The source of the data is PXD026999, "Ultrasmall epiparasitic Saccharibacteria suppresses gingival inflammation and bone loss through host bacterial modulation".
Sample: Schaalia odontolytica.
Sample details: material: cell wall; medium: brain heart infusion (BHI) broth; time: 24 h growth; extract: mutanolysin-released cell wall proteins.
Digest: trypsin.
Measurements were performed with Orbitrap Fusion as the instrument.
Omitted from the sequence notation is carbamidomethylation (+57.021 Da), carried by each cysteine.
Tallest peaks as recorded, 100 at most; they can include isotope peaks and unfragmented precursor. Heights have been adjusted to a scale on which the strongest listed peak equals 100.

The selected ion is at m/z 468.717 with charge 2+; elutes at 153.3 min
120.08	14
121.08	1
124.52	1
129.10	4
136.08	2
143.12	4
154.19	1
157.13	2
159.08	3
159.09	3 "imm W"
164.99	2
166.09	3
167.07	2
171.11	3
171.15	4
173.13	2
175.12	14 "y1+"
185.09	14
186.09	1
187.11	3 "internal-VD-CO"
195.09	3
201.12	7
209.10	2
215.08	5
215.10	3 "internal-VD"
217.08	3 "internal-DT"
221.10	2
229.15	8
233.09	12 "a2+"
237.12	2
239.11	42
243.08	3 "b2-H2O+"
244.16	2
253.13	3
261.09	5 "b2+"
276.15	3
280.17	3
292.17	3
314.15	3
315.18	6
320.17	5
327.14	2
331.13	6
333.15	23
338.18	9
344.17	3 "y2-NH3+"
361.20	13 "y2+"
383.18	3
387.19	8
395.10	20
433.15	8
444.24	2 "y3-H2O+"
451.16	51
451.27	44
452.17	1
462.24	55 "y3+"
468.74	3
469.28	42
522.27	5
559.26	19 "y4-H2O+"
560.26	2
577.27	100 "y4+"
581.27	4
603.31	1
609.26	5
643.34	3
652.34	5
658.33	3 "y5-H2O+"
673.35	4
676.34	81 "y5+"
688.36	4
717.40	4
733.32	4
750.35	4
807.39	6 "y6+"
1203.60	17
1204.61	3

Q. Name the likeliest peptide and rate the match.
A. EMVDTWR
Confidence in the match: secure
Alternative assignments: none close